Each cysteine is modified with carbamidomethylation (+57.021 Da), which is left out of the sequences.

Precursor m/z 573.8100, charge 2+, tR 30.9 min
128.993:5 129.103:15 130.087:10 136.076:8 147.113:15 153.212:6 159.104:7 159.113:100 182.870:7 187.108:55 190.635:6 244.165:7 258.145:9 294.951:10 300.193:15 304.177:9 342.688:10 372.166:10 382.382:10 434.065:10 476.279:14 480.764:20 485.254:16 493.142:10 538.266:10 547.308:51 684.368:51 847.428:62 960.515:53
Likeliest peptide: SVIYHALSQ(deam)K (confident)
Monoisotopic mass: 1145.6081 Da | Precursor mass error: -2.3 ppm | Protein match: Ribonuclease P protein subunit p29 (POP4, O95707) | Organism: Homo sapiens | Observed mass: 1145.605 Da
Peaks accounted for: 159.113 = a2; 847.428 = y7; 187.108 = b2; 960.515 = y8; 684.368 = y6; 547.308 = y5; 480.764 = y8^2+; 485.254 = internal-IYHA; 129.103 = y1-H2O; 300.193 = b3; 147.113 = y1; 372.166 = internal-YHA; 342.688 = y6^2+; 130.087 = y1-NH3; 258.145 = y2-H2O; 136.076 = Y immonium

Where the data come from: The sample derives from Homo sapiens. Proteolytic enzyme: trypsin. The peptide ions were fragmented by HCD.